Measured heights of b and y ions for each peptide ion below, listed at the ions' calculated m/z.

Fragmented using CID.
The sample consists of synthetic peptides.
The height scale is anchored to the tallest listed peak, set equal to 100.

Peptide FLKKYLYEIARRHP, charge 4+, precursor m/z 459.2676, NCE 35
137.082 1 y3+++
173.121 1 b4+++
189.115 1 y4+++
195.131 1 b3++
205.119 1 y3++
227.476 1 b5+++
250.489 2 y6+++
253.130 2 y2
259.178 2 b4++
261.160 7 b2
265.171 1 b6+++
283.169 1 y4++
318.688 1 y5++
340.710 7 b5++
347.858 2 y8+++
362.539 1 b8+++
375.230 17 y6++
385.552 3 y9+++
389.255 3 b3
397.252 5 b6++
400.234 1 b9+++
409.231 1 y3
423.913 12 b10+++
439.751 24 y7++
439.907 24 y10+++
478.784 2 b7++
482.605 6 y11+++
517.350 7 b4
521.283 66 y8++
525.304 100 y12+++
527.980 15 b12+++
543.305 2 b8++
562.998 51 y13+++
573.667 23 b13+++
577.825 23 y9++
599.847 1 b9++
635.366 1 b10++
636.369 1 y5
659.357 32 y10++
680.413 3 b5
713.416 1 b11++
723.404 38 y11++
749.453 1 y6
787.452 1 y12++
791.467 2 b12++
793.497 1 b6
843.994 1 y13++
878.495 1 y7
956.560 1 b7
1085.603 1 b8
1269.724 1 b10

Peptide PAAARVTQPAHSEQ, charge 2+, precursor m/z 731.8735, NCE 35
240.134 1 b3
276.119 1 y2
311.171 1 b4
363.151 3 y3
398.227 1 b8++
398.683 1 y7++
446.754 1 b9++
449.207 1 y8++
467.272 6 b5
482.272 9 b10++
500.210 19 y4
550.802 43 b11++
566.341 4 b6
571.247 7 y5
576.791 1 y10++
594.318 34 b12++
612.310 2 y11++
647.829 6 y12++
658.839 81 b13++
667.389 14 b7
668.300 95 y6
683.347 5 y13++
795.447 100 b8
796.358 42 y7
892.500 4 b9
897.406 5 y8
963.537 44 b10
996.474 3 y9
1100.596 17 b11
1152.576 1 y10
1187.628 2 b12
1223.613 1 y11
1294.650 1 y12
1316.671 1 b13
1365.687 1 y13

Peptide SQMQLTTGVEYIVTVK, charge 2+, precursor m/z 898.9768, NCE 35
347.138 19 b3
347.229 19 y3
446.297 17 y4
475.197 7 b4
504.292 1 y9++
559.381 13 y5
588.281 25 b5
605.340 2 y11++
689.329 17 b6
722.445 14 y6
725.911 7 y13++
790.376 19 b7
791.431 35 y14++
847.398 5 b8
851.487 43 y7
855.461 8 y15++
946.466 16 b9
950.556 19 y8
1007.577 90 y9
1075.509 9 b10
1108.625 64 y10
1209.672 100 y11
1238.572 8 b11
1322.757 45 y12
1351.656 16 b12
1450.725 32 b13
1450.815 32 y13
1551.772 4 b14
1581.856 8 y14
1650.841 5 b15

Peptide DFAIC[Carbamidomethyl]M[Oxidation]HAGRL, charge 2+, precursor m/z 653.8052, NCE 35
263.103 33 b2
277.164 1 y5++
288.203 5 y2
334.140 52 b3
345.224 30 y3
350.682 1 y6++
416.262 26 y4
430.697 21 y7++
446.178 1 b7++
447.224 11 b4
487.239 41 y8++
510.207 2 b9++
522.758 67 y9++
553.320 34 y5
588.258 100 b10++
596.292 95 y10++
607.254 7 b5
700.356 22 y6
754.290 5 b6
860.387 97 y7
891.349 14 b7
962.386 22 b8
973.471 21 y8
1019.407 6 b9
1044.508 11 y9
1175.508 1 b10

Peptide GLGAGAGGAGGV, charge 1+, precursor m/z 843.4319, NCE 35
299.171 1 b4
303.166 3 y4
356.193 2 b5
360.188 2 y5
417.209 36 y6
427.230 4 b6
484.251 9 b7
488.246 12 y7
541.273 10 b8
545.268 51 y8
612.310 32 b9
616.305 20 y9
669.331 31 b10
673.326 100 y10
726.353 43 b11
786.410 2 y11

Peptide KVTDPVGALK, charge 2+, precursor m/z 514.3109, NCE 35
147.113 1 y1
228.171 7 b2
244.166 1 y5++
260.197 4 y2
271.153 1 b5++
320.687 1 b6++
329.218 2 b3
331.234 1 y3
349.198 1 b7++
350.205 1 y7++
384.716 1 b8++
388.255 5 y4
400.729 1 y8++
441.258 2 b9++
444.245 57 b4
450.263 1 y9++
487.324 2 y5
541.298 1 b5
584.377 100 y6
640.366 3 b6
697.388 2 b7
699.404 13 y7
768.425 9 b8
800.451 92 y8
881.509 15 b9
899.520 58 y9

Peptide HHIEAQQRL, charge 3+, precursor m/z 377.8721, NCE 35
132.102 2 y1
138.066 1 b2++
194.608 4 b3++
208.634 2 y3++
259.130 97 b4++
272.664 11 y4++
275.125 44 b2
288.203 14 y2
294.648 72 b5++
308.182 38 y5++
358.677 58 b6++
372.704 1 y6++
388.209 16 b3
416.262 100 y3
422.707 4 b7++
429.246 7 y7++
497.775 1 y8++
500.757 18 b8++
517.252 39 b4
544.320 39 y4
588.289 17 b5
615.357 37 y5
716.347 2 b6
744.400 2 y6
844.406 1 b7
857.484 1 y7